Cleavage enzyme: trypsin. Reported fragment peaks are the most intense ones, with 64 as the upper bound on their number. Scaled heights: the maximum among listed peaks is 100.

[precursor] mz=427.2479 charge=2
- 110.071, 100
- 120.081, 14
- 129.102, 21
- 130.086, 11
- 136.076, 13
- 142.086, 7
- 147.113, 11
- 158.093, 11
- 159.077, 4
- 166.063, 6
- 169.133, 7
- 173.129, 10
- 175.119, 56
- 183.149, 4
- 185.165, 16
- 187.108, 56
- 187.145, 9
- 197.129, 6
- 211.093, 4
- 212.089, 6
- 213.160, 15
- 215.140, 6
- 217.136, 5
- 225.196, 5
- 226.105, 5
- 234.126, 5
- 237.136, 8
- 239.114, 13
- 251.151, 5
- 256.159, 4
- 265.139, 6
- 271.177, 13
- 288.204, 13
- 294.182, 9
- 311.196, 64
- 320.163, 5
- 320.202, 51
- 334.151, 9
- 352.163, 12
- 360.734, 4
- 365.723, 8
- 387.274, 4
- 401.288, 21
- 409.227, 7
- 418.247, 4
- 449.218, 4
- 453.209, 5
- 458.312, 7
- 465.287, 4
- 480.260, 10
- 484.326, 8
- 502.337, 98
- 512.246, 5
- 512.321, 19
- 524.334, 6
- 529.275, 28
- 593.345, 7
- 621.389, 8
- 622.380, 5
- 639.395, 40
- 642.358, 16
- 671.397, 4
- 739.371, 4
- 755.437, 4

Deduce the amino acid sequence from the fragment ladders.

The precursor ion (m/z 427.2479, charge 2+) has a neutral mass of 852.481 Da.

y-ion ladder, read starting at the C-terminus, from H2O plus a proton (19.018):
y1 175.119: +156.101 = R
y2 288.204: +113.085 = L/I
y3 401.288: +113.084 = L/I
y4 502.337: +101.049 = T
y5 639.395: +137.058 = H
Interval from the last y ion to the full peptide (MH+): 214.09 = a mass that would fit D + V

b series, reading in from the N-terminus, initial value a proton (1.007):
b? 352.163: +351.156 = a stretch of undetermined residues
b? 453.209: +101.046 = T
MH+ less water exceeds the last b ion by 382.27, corresponding to a stretch of undetermined residues

The steps fix {214.09}HTLLR, where a mass stands for residues that they leave open. Read L as L or I.

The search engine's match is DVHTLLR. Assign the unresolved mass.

The gap of 214.09 is DV, calculated 214.095.
Peptide mass: 852.482 Da (calculated).

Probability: 99%
Peak identities: 110.071 H immonium, 158.093 y1-NH3, 175.119 y1, 187.108 a2, 187.145 internal TL-CO, 197.129 internal TL-H2O, 215.140 internal TL, 237.136 internal VH, 239.114 internal HT, 271.177 y2-NH3, 288.204 y2, 311.196 y5-H2O^2+, 320.202 y5^2+, 334.151 b3-H2O, 352.163 b3, 360.734 y6-H2O^2+, 401.288 y3, 418.247 p-H2O^2+, 453.209 b4, 465.287 internal HTLL, 484.326 y4-H2O, 502.337 y4, 621.389 y5-H2O, 639.395 y5